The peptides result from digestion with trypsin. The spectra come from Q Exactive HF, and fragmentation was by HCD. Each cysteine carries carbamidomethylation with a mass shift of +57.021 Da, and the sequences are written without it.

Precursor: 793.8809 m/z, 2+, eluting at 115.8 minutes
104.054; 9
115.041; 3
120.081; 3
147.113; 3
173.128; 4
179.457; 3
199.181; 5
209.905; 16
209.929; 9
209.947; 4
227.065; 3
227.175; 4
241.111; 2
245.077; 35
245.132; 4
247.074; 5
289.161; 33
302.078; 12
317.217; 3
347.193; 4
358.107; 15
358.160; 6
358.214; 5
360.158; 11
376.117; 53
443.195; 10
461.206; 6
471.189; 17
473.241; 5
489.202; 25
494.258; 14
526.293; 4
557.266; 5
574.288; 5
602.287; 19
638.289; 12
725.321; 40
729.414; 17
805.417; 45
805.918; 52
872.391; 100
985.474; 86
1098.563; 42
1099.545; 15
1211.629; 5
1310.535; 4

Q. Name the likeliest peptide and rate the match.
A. EDMLLIFSSFDNR 99%

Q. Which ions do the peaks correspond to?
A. 104.054 (imm. M) | 120.081 (imm. F) | 199.181 (LL-28 internal) | 227.065 (b2-18) | 227.175 (LL internal) | 245.077 (b2) | 245.132 (ML internal) | 247.074 (DM internal) | 289.161 (y2) | 358.107 (b3-18) | 358.214 (MLL internal) | 360.158 (DML internal) | 376.117 (b3) | 461.206 (a4) | 471.189 (b4-18) | 473.241 (DMLL internal) | 489.202 (b4) | 574.288 (a5) | 602.287 (b5) | 638.289 (y5) | 725.321 (y6) | 872.391 (y7) | 985.474 (y8) | 1098.563 (y9)

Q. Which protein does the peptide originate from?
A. Exocyst subunit Exo70 family protein (EXO70F1, F4K8Y6), residues 45 to 57; the same sequence is also encoded elsewhere (other genes: 3).

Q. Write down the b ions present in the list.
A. b2, b3, b4 and b5.

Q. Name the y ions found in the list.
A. y2, y5, y6, y7, y8 and y9.